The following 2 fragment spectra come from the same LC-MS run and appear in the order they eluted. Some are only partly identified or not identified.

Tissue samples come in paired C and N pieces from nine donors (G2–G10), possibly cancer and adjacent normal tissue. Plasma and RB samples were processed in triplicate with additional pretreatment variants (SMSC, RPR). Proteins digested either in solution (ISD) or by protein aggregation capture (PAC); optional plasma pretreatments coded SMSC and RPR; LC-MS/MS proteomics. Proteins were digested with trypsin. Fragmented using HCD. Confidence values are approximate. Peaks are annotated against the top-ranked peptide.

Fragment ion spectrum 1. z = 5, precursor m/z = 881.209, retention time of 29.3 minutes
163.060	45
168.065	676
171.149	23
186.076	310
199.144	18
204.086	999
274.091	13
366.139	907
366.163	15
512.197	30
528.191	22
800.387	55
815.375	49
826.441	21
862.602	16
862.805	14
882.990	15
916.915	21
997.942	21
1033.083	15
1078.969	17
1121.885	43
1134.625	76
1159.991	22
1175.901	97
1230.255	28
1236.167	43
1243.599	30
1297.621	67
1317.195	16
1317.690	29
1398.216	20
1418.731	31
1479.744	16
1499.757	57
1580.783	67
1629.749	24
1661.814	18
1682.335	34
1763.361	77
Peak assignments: none
Possible sequences: unassigned

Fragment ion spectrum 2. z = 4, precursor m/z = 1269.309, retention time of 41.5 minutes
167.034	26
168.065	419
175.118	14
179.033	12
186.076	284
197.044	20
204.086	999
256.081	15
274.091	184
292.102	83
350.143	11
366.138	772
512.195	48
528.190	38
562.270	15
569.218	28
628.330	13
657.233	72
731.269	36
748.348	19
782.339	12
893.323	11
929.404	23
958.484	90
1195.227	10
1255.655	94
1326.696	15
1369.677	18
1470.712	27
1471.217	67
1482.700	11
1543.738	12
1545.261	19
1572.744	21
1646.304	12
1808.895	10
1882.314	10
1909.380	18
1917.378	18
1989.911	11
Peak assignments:
  175.118 y1
  562.270 y5
  748.348 y6
  958.484 y8
  1255.655 y11
  628.330 y11^2
  1326.696 y12
  782.339 b7
  929.404 b8
  1482.700 b14
  168.065 HexNAc-2H2O
  186.076 HexNAc-H2O
  204.086 HexNAc
  366.138 HexHexNAc
  512.195 HexHexNAcFuc
  528.190 Hex2HexNAc
  1470.712 Y1^2
  1543.738 Y1+Fuc^2
  1471.217 Y1^2 M+1
Possible sequences: {"NPNNDQVFPNGTLAPSIPIWGGSWR carrying about 2337 Da of N-glycan of unsettled composition": "90%"}